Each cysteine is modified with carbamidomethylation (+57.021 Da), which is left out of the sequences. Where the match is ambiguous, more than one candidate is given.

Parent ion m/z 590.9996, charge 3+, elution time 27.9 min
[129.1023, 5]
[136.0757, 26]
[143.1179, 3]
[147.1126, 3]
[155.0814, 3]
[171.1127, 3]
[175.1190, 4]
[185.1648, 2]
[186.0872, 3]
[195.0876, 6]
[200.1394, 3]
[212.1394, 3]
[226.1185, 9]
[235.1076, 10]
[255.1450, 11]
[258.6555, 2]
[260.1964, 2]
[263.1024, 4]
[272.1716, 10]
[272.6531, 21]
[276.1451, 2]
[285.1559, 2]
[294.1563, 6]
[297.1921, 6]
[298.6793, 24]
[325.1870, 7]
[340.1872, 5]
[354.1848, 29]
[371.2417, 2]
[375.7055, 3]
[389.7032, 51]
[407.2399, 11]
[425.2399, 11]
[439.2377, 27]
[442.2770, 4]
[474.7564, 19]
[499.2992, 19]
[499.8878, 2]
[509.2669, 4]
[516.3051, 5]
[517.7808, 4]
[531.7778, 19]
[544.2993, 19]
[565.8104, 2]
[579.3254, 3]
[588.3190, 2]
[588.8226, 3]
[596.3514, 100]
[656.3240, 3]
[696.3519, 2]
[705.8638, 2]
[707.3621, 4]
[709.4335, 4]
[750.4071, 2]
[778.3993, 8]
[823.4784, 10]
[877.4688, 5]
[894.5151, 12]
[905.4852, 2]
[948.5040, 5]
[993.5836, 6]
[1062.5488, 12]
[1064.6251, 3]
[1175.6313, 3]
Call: HGVIHYAVANIPGAVPR
Confidence in the match: very strong
Also possible: none
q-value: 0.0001
Taxon: Tepidimicrobium xylanilyticum
Order taken from the database: H1-G2
What each peak is:
[129.1023, 5] n/a
[136.0757, 26] Imm-Y
[143.1179, 3] internal AV-CO
[147.1126, 3] n/a
[155.0814, 3] internal PG
[171.1127, 3] internal AV
[175.1190, 4] y1
[185.1648, 2] n/a
[186.0872, 3] internal AN
[195.0876, 6] b2
[200.1394, 3] n/a
[212.1394, 3] n/a
[226.1185, 9] internal PGA
[235.1076, 10] internal YA
[255.1450, 11] y2-NH3
[258.6555, 2] n/a
[260.1964, 2] n/a
[263.1024, 4] n/a
[272.1716, 10] y2
[272.6531, 21] b5 2+
[276.1451, 2] b3-H2O
[285.1559, 2] internal VAN
[294.1563, 6] b3
[297.1921, 6] n/a
[298.6793, 24] y6 2+
[325.1870, 7] internal NIP
[340.1872, 5] n/a
[354.1848, 29] b6 2+
[371.2417, 2] y3
[375.7055, 3] n/a
[389.7032, 51] b7 2+
[407.2399, 11] b4
[425.2399, 11] n/a
[439.2377, 27] b8 2+
[442.2770, 4] y4
[474.7564, 19] b9 2+
[499.2992, 19] y5
[499.8878, 2] n/a
[509.2669, 4] n/a
[516.3051, 5] a5
[517.7808, 4] n/a
[531.7778, 19] b10 2+
[544.2993, 19] b5
[565.8104, 2] n/a
[579.3254, 3] y6-NH3
[588.3190, 2] b11 2+
[588.8226, 3] b11 2+ isotope
[596.3514, 100] y6
[656.3240, 3] n/a
[696.3519, 2] n/a
[705.8638, 2] n/a
[707.3621, 4] b6
[709.4335, 4] y7
[750.4071, 2] b15 2+
[778.3993, 8] b7
[823.4784, 10] y8
[877.4688, 5] b8
[894.5151, 12] y9
[905.4852, 2] n/a
[948.5040, 5] b9
[993.5836, 6] y10
[1062.5488, 12] b10
[1064.6251, 3] y11
[1175.6313, 3] b11

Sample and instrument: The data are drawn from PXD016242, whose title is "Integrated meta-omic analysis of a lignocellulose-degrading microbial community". Recorded for this sample: organism: SEM1b microbial consortium (Ruminiclostridium thermocellum, Coprothermobacter proteolyticus, Methanothermobacter thermautotrophicus and others); material: cells from culture; medium: spruce cellulose medium; time: 23 h. The protein sample was treated with trypsin for digestion. The fragmentation method was HCD, and the measurements were made on Q Exactive.